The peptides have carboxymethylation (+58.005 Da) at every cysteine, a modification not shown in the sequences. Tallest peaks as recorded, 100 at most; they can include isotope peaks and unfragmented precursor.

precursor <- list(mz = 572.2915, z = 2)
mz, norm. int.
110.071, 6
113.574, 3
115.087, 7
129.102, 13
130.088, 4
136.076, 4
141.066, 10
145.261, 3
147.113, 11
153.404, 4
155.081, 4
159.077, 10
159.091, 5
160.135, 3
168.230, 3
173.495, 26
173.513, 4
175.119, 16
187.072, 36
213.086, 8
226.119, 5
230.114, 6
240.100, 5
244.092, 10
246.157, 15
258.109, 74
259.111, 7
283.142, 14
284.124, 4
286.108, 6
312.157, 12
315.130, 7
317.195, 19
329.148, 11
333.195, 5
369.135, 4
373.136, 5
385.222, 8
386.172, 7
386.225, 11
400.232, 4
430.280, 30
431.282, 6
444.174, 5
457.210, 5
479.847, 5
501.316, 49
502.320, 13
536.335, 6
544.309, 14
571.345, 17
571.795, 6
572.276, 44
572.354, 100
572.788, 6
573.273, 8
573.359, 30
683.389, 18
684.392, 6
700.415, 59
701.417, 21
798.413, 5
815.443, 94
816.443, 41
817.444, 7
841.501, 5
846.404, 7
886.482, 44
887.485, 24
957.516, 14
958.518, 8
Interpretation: ADAADQAALAAR
Confidence in the match: 0.99
Mods: none | Monoisotopic mass: 1142.5680 Da | Precursor mass error: +0.4 ppm | Intensity explained: 60% | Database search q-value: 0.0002 | Source protein: Junctophilin-1 (JPH1, Q9HDC5) | Protein positions: 388-399 | Neutral mass: 1142.568 Da
Fragment matches: 159.077 [a2] | 175.119 [y1] | 187.072 [b2] | 230.114 [a3] | 240.100 [b3-H2O] | 244.092 [internal-DQ] | 246.157 [y2] | 258.109 [b3] | 259.111 [b3 iso1] | 315.130 [internal-ADQ] | 317.195 [y3] | 329.148 [b4] | 373.136 [internal-DAAD] | 386.172 [internal-AADQ] | 430.280 [y4] | 431.282 [y4 iso1] | 444.174 [b5] | 501.316 [y5] | 502.320 [y5 iso1] | 683.389 [y7-NH3] | 684.392 [y7-NH3 iso1] | 700.415 [y7] | 701.417 [y7 iso1] | 798.413 [y8-NH3] | 815.443 [y8] | 816.443 [y8 iso1] | 817.444 [y8 iso2] | 886.482 [y9] | 887.485 [y9 iso1] | 957.516 [y10] | 958.518 [y10 iso1]

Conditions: The material is from Homo sapiens. The sample: material: immortalized podocytes, streptavidin pulldown; treatment: BioID bait Rac1; genotype: nucleotide-free mutant. Cleavage enzyme: trypsin. These spectra were measured on Orbitrap Fusion.